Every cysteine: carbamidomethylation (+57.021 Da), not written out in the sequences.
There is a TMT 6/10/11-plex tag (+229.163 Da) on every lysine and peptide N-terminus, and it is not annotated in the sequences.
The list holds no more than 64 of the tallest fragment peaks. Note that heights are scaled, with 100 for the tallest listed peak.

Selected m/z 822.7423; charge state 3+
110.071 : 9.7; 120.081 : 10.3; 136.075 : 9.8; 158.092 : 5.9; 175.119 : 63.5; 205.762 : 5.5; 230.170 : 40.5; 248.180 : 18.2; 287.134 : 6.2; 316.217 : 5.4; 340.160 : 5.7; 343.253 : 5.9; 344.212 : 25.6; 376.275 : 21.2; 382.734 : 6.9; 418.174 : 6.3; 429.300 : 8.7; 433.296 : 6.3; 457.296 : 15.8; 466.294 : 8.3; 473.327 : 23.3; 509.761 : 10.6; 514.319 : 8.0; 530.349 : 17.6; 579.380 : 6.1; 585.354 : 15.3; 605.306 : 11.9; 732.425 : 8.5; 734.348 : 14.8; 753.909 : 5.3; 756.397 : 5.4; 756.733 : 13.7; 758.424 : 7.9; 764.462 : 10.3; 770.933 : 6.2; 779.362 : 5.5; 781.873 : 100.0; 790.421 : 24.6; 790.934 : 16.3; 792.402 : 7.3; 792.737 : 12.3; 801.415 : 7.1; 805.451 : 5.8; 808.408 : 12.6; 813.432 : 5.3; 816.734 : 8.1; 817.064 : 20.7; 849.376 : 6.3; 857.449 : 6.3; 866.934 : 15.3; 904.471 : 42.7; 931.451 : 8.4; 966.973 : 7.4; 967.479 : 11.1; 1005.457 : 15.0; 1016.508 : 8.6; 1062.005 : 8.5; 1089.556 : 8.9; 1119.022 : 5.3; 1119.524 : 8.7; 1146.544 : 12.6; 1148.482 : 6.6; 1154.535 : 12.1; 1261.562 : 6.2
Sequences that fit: {"NLGAFGDGGAVLCRDEAVMER": "99%"}
Mods: only the fixed ones
Theoretical neutral mass: 2465.1994 Da
Error: +2.3 ppm
Backbone bonds with an ion: 13 of 20
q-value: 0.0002
Neutral mass: 2465.205 Da
Fragment assignments: 781.873 y14^2+ | 175.119 y1 | 904.471 b7 | 230.170 intact tag | 344.212 b1 | 817.064 precursor-NH3^3+ | 457.296 b2 | 866.934 b15^2+ | 585.354 b4 | 1005.457 y19^2+ | 734.348 y6 | 1146.544 b20^2+ | 605.306 y5 | 967.479 b17^2+ iso1 | 120.081 F immonium | 1089.556 b10 | 429.300 a2 | 1016.508 b18^2+ | 1062.005 y20^2+ | 732.425 b5 | 931.451 b16^2+ | 816.734 precursor-H2O^3+ | 514.319 b3 | 966.973 b17^2+ | 1148.482 y9-NH3 | 849.376 y7 | 418.174 y3-NH3 | 1261.562 y10-NH3 | 287.134 y2-NH3 | 158.092 y1-NH3 | 316.217 a1

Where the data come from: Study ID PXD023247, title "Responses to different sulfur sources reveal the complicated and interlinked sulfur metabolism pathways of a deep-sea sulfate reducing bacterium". Sample: Oceanidesulfovibrio marinus. Recorded for this sample: run type: fraction series; strain: CS1; material: cells. Digested with trypsin. Fragmentation was carried out by HCD, with Q Exactive Plus as the instrument.